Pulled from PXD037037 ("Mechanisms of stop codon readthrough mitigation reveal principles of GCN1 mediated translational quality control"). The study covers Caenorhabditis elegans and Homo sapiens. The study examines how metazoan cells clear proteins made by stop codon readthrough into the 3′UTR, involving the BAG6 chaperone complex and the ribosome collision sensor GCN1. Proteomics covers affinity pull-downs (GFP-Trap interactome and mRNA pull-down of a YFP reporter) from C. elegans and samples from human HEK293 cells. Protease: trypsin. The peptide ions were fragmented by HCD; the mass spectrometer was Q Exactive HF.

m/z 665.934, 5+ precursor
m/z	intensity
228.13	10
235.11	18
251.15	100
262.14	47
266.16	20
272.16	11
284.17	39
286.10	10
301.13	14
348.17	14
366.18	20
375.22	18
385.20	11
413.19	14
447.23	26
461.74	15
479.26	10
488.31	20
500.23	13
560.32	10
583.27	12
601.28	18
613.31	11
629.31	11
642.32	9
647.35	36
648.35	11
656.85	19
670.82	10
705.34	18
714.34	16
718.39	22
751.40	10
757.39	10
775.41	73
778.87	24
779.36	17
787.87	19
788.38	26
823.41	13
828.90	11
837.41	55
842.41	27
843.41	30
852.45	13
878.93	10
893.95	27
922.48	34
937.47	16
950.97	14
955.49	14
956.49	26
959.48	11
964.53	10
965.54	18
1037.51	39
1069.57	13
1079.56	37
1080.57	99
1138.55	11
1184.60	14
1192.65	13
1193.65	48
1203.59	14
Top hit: SLAFGHSTPQYTLHSFVINSTDFGASLYHK 0.90
Modified residues: none
Formula: C153H221N39O45
Monoisotopic mass: 3324.6204 Da
Bonds covered: 12 of 29
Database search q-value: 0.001
Protein's organism: Caenorhabditis elegans
Labelled peaks:
266.16 y2-H2O
272.16 b3
284.17 y2
413.19 int(AFGH)
447.23 y3
461.74 y8++
560.32 y4
613.31 b6
647.35 y5
718.39 y6
757.39 y7-H2O
775.41 y7
878.93 b16-H2O++
922.48 y8
937.47 b17++
1037.51 y9
1138.55 y10